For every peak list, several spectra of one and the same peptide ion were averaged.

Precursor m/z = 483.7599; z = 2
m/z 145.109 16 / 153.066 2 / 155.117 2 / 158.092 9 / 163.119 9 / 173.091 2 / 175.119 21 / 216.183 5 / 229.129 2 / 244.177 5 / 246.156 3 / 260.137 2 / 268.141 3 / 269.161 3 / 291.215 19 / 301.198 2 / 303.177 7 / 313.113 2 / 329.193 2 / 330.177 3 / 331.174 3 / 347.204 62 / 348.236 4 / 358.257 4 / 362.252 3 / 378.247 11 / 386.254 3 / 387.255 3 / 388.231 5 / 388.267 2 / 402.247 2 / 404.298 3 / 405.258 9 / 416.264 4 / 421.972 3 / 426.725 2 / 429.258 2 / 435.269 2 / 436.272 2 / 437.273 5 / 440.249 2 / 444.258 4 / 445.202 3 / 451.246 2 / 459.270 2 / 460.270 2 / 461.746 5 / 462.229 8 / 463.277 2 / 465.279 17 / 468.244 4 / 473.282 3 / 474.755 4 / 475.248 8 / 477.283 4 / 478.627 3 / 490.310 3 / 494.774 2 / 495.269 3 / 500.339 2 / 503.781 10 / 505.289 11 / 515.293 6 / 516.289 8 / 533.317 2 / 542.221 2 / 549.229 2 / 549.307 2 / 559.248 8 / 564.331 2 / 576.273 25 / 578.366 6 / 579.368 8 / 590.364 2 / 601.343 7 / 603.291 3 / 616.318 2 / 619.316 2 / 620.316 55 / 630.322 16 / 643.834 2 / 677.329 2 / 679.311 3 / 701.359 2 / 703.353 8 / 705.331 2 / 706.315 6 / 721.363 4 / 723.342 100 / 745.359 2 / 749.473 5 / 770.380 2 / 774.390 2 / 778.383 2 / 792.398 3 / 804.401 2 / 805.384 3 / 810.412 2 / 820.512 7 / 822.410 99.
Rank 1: (itraq4)-VFNDTAR
Certainty: 99%
Mods: an iTRAQ 4-plex tag on the N-terminus
Molecular formula: C39[13C]3H67N12[15N]O13
Monoisotopic mass: 965.5052 Da
Cleavages seen: 6 of 6
Annotated peaks: 175.119 y1; 246.156 y2; 347.204 y3; 462.229 y4; 576.273 y5; 723.342 y6; 244.177 b1; 505.289 b3; 620.316 b4; 721.363 b5; 792.398 b6; 158.092 y1-NH3; 229.129 y2-NH3; 329.193 y3-H2O; 330.177 y3-NH3; 445.202 y4-NH3; 559.248 y5-NH3; 705.331 y6-H2O; 706.315 y6-NH3; 603.291 b4-NH3; 703.353 b5-H2O; 774.390 b6-H2O; 216.183 a1; 474.755 parent-H2O 2+; 475.248 parent-NH3 2+; 173.091 int TA; 145.109 cleaved tag

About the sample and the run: Source organism: Plasmodium falciparum. Fragmentation: HCD.